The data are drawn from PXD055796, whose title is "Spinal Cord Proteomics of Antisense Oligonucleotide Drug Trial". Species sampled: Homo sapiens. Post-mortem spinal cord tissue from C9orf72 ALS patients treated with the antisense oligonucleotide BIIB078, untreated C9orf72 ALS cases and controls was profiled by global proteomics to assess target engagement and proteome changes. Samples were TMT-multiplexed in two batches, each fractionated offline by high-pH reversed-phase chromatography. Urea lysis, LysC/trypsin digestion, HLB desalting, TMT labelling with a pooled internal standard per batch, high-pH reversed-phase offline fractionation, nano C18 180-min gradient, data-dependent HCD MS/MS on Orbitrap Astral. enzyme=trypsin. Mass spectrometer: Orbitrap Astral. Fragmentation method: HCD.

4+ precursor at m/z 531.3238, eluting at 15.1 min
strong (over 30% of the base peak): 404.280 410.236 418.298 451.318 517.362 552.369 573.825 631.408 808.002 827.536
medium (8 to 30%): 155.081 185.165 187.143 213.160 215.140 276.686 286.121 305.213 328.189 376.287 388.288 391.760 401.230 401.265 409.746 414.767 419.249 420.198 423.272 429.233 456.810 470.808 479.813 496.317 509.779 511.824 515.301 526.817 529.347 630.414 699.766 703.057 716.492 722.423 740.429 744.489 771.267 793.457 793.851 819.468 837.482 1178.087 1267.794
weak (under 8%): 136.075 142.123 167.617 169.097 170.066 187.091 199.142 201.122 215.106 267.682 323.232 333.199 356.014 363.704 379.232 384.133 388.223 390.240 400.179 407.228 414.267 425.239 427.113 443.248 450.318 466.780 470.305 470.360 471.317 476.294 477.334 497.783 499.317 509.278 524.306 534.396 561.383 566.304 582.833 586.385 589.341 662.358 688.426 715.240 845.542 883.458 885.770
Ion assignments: 451.318 [y1] | 552.369 [y2] | 276.686 [y2²⁺] | 740.429 [y4] | 837.482 [y5] | 419.249 [y5²⁺] | 582.833 [y8²⁺] | 404.280 [b1] | 517.362 [b2] | 631.408 [b3] | 744.489 [b4] | 845.542 [b5] | 267.682 [y2-H2O²⁺] | 333.199 [y3-H2O²⁺] | 722.423 [y4-H2O] | 819.468 [y5-H2O] | 410.236 [y5-H2O²⁺] | 466.780 [y6-H2O²⁺] | 573.825 [y8-H2O²⁺] | 827.536 [b5-H2O] | 1267.794 [b9-H2O] | 376.287 [a1] | 716.492 [a4] | 526.817 [prec-H2O⁴⁺] | 155.081 [internal PG] | 185.165 [internal LV-CO] | 187.143 [internal LT-CO] | 213.160 [internal LV] | 215.140 [internal LT] | 286.121 [internal PGM] | 425.239 [internal VDLP] | 429.233 [internal TLVD] | 305.213 [cleaved tag]
Likeliest peptide: [TMTpro]-VLNLTLVDLPGMTK[TMTpro]
How sure: high
Formula: C84[13C]14H170N18[15N]4O26S
Monoisotopic mass: 2121.2728 Da
Precursor error: -3.2 ppm
Bonds covered: 10 of 13
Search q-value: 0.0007
Organism: Homo sapiens
Order taken from the database: V7-L9, G11-M12